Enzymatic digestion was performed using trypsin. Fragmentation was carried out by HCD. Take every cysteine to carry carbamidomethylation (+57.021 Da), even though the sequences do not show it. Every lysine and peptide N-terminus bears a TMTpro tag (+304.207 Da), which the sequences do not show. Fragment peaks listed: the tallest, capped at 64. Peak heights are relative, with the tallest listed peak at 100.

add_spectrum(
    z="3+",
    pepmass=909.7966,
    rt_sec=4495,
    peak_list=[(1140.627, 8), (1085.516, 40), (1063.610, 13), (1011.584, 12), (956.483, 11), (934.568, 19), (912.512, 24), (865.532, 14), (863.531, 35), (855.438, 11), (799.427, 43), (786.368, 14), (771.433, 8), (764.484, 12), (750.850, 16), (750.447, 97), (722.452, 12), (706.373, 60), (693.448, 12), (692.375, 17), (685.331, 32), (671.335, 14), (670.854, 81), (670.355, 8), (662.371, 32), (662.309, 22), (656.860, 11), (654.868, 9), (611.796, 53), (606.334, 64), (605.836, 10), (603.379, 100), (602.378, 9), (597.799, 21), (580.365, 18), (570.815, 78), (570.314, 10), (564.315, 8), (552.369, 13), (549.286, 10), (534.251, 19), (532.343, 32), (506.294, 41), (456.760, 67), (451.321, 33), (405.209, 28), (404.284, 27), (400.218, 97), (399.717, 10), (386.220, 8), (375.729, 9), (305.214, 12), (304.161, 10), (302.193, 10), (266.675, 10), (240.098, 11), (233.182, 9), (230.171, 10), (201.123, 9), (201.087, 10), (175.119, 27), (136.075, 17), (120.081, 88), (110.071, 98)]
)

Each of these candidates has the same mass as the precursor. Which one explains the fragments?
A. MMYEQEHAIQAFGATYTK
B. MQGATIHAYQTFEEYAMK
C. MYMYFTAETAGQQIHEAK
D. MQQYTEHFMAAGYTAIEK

The answer is D. Matched b and y ions per candidate: 2 for A, 4 for B, 1 for C and 14 for D.

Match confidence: firm, 99%
Ions assigned:
- y1, 451.321
- y2, 580.365
- y3, 693.448
- y4, 764.484
- y5, 865.532
- b2, 564.315
- b3, 692.375
- b4, 855.438
- b5, 956.483
- b6, 1085.516
- b7++, 611.796
- b8++, 685.331
- b9++, 750.850
- b10++, 786.368
- y6-NH3++, 506.294
- y8-NH3++, 570.314
- y9-NH3++, 605.836
- imm(H), 110.071
- imm(F), 120.081
- imm(Y), 136.075
- cleaved tag, 305.214